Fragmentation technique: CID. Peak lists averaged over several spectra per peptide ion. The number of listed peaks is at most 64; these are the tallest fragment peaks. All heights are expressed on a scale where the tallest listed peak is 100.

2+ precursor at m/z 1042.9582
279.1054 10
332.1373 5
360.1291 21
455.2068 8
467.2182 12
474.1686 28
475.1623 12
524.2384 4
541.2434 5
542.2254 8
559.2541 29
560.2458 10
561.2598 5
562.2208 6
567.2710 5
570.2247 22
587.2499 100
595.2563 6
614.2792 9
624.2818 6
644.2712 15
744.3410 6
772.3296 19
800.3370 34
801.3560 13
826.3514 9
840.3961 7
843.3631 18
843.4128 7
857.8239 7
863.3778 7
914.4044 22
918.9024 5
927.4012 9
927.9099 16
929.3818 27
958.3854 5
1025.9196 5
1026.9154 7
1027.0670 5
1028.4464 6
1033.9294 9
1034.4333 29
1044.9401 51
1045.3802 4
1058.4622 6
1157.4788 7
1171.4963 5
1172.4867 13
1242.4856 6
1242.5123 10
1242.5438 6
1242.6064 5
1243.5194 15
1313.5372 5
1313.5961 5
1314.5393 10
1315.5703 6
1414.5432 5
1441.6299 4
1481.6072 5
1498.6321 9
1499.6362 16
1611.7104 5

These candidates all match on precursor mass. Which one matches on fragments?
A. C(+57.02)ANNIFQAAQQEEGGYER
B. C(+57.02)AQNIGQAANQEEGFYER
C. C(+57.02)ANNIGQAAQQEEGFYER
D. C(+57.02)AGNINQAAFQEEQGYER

B

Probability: 0.99
Interpreted peaks:
467.2182	y_3
614.2792	y_4
800.3370	y_6
929.3818	y_7
1171.4963	y_9
1242.5438	y_10
1313.5372	y_11
1441.6299	y_12
1498.6321	y_13
1611.7104	y_14
863.3778	y_15++
927.4012	y_16++
360.1291	b_3
474.1686	b_4
587.2499	b_5
644.2712	b_6
772.3296	b_7
843.3631	b_8
914.4044	b_9
1028.4464	b_10
1481.6072	y_13-NH3
918.9024	y_16-NH3++
570.2247	b_5-NH3
826.3514	b_8-NH3
332.1373	a_3
559.2541	a_5
744.3410	a_7
1033.9294	precursor-H2O++
1034.4333	precursor-NH3++
927.9099	y_16++ isotope
1499.6362	y_13 isotope